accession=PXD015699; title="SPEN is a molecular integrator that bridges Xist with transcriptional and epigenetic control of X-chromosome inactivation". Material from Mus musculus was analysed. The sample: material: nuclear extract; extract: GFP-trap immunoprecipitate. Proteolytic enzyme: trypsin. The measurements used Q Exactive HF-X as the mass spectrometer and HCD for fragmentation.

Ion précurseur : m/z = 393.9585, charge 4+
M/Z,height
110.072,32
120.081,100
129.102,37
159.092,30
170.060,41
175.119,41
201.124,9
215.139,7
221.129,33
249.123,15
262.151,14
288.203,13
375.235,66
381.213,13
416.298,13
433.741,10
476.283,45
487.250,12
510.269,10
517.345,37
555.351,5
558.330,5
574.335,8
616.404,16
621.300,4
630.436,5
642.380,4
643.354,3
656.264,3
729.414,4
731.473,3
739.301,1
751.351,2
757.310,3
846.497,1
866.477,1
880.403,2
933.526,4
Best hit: WTSQHSDTLTLRK
Reliability: very strong, 99%
Calculated monoisotopic mass: 1571.8056 Da
Precursor mass error: -0.5 ppm
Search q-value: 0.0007
Species: Mus musculus
Precursor neutral mass: 1571.805 Da
Residues whose order the peaks leave open: W1-T2, S3-H5, L11-K13
Peak labels:
ion	m/z
y1-H2O	129.102
y4	517.345
imm H	110.072
imm W	159.092
y3	416.298
y5	630.436
y8	933.526
y6	731.473
y11 2+	643.354
y7	846.497